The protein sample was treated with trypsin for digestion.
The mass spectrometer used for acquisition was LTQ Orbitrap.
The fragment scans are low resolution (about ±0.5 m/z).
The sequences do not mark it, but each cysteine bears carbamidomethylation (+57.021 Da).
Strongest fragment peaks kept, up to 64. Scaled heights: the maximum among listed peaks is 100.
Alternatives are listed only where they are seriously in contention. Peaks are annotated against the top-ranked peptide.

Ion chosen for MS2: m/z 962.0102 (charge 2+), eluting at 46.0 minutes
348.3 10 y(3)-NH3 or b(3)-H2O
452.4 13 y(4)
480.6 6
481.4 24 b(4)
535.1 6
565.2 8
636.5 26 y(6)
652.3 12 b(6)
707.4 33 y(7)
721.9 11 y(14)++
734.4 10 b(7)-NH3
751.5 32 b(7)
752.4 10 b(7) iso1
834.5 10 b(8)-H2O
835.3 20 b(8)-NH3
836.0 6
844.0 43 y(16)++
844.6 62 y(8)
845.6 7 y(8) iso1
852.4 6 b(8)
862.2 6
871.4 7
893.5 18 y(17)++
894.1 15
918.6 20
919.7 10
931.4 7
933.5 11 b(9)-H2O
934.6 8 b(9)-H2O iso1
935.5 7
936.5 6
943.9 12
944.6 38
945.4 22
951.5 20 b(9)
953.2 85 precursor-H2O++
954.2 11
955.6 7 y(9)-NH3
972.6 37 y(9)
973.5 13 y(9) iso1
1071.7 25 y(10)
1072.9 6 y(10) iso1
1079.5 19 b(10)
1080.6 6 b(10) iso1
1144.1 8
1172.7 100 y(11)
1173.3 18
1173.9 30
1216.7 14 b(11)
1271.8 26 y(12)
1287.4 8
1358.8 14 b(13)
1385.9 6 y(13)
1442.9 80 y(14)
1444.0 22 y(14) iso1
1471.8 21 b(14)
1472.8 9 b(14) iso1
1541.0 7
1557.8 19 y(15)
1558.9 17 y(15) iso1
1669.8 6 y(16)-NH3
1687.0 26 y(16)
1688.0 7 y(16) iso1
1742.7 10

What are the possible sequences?
1. HVEDGNVTVQHAALSALR(+6) (0.99)